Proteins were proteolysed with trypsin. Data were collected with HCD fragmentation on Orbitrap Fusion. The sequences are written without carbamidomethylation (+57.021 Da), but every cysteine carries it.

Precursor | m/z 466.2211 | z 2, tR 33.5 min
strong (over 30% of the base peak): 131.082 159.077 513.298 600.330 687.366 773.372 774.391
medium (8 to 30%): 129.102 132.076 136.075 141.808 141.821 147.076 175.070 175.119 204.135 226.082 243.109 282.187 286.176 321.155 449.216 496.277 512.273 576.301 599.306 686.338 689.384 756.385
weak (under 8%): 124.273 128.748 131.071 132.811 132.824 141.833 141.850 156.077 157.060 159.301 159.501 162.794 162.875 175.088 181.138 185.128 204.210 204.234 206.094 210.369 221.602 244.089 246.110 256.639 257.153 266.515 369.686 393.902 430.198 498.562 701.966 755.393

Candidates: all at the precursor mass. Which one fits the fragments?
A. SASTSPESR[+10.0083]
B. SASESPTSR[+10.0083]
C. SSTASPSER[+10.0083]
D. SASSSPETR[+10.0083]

Option D. Matching the b and y ions to the spectrum gives 5 for A, 5 for B, 2 for C and 9 for D.

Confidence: 99%
Interpreted peaks: a2 131.082, y7 773.372, b2 159.077, y4 512.273, y6 686.338, y5 599.306, y2 286.176, y4^2 256.639, y1 185.128, b3 246.110